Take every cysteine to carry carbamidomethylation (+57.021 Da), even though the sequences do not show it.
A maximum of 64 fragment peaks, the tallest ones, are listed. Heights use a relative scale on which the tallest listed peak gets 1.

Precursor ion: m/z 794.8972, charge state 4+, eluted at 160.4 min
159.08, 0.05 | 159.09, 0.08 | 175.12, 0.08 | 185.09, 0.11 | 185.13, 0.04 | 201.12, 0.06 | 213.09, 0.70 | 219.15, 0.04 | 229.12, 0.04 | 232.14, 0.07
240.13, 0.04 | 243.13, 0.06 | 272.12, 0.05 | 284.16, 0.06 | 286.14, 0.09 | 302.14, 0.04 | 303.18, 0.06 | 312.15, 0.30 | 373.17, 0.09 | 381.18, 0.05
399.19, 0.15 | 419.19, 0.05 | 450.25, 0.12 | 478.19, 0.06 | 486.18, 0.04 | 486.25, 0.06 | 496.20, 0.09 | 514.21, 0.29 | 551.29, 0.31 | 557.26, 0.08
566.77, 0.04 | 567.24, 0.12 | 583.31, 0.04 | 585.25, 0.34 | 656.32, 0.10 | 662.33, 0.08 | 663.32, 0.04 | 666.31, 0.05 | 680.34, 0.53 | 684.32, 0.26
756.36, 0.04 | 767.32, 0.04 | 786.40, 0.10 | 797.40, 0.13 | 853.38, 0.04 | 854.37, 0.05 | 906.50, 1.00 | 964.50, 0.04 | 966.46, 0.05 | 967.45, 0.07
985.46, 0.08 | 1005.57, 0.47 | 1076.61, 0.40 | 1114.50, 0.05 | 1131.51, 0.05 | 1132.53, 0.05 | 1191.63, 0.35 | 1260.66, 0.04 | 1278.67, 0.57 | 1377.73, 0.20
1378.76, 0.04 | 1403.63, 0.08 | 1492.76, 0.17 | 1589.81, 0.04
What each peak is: b2 (159.08), y1 (175.12), internal PD-28 (185.09), internal LA (185.13), internal LS (201.12), internal PD (213.09), internal DL (229.12), y2 (232.14), internal LE (243.13), internal VGD (272.12), internal GDL (286.14), internal DVS (302.14), y3 (303.18), internal PDV (312.15), internal VSDA (373.17), internal PDVS (399.19), internal FVGD (419.19), y4 (450.25), internal PDVSD (514.21), y5 (551.29), internal PDVSDA (585.25), y6-18 (662.33), y6 (680.34), b8-18 (767.32), y15-18(2+) (786.40), y8 (906.50), y19-18(2+) (964.50), y9 (1005.57), y10 (1076.61), b11-18 (1114.50), y11 (1191.63), y12-18 (1260.66), y12 (1278.67), y13 (1377.73), b14 (1403.63), y14 (1492.76), y15 (1589.81)
Peptide: ASEN[Deamidated]GPDLSIFVGDLAPDVSDAVLLETFAGR
Match confidence: 85%
Elemental formula: C140H218N34O50
Mass error: +1.1 ppm
Explained intensity: 80%
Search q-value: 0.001
Precursor neutral mass: 3175.560 Da

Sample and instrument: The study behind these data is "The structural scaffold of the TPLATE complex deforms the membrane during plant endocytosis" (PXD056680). The sample originates from Arabidopsis thaliana. Digest: trypsin.